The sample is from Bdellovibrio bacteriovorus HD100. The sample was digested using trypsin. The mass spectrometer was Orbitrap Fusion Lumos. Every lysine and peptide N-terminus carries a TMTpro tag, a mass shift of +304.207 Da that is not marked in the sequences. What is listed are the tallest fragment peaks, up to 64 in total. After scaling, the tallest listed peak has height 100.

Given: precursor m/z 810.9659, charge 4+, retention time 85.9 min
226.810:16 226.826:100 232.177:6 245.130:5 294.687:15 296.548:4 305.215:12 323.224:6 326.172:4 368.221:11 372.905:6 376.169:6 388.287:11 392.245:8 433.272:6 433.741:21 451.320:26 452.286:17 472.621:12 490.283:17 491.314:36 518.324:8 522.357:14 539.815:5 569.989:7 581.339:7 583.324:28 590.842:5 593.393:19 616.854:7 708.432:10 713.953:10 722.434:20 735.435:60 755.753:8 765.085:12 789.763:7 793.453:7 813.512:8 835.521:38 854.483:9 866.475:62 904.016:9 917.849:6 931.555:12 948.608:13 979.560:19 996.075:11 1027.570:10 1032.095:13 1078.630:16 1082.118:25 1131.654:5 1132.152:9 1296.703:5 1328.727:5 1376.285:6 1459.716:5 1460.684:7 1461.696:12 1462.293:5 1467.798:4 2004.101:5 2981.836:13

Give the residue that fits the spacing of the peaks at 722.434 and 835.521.
The residue matching the gap of 113.087 is leucine or isoleucine (L/I), residue mass 113.084.

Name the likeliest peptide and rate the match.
{"SVPFMLVTAESEQKHILEAAK": "very strong, 99%"}

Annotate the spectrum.
- 245.130: int. PF
- 305.215: tag ion
- 376.169: int. PFM
- 392.245: b1
- 451.320: y1
- 491.314: b2
- 522.357: y2
- 593.393: y3
- 722.434: y4
- 735.435: b4
- 765.085: b15^3
- 835.521: y5
- 866.475: b5
- 931.555: y11^2
- 948.608: y6
- 979.560: b6
- 996.075: y12^2
- 1078.630: b7
- 1082.118: y14^2
- 1131.654: y15^2
- 1132.152: y15^2 isotope

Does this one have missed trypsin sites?
1 missed: after K14.